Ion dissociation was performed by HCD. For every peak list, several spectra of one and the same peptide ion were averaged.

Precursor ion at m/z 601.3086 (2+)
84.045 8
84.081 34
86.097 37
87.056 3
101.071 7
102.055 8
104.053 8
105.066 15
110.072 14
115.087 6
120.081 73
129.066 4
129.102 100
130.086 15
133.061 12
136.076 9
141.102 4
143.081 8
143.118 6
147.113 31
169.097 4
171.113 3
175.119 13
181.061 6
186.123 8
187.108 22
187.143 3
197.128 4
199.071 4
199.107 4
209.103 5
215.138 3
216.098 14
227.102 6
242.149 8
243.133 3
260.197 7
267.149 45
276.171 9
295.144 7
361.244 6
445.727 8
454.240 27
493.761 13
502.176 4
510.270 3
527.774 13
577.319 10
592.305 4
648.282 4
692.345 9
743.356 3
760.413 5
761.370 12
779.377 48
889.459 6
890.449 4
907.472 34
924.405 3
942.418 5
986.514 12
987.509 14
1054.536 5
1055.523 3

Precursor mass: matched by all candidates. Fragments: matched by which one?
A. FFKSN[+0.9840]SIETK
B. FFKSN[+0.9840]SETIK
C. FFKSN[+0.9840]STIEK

FFKSN[+0.9840]SETIK, choice B.

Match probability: 99%
Interpreted peaks: y1 147.113, y2 260.197, y3 361.244, y5 577.319, y6 692.345, y7 779.377, y8 907.472, y8^2 454.240, y9 1054.536, y9^2 527.774, b2 295.144, b4 510.270, b8 942.418, y1-H2O 129.102, y1-NH3 130.086, y7-H2O 761.370, y8-H2O 889.459, y8-NH3 890.449, y8-NH3^2 445.727, b8-H2O 924.405, a2 267.149, precursor-H2O^2 592.305, int. TI-CO 187.143, int. TI-H2O 197.128, int. TI 215.138, int. FK 276.171, Imm-E-H2O 84.045, Imm-K-NH3 84.081, Imm-L/I 86.097, Imm-E 102.055, Imm-F 120.081, y9 isotope 1055.523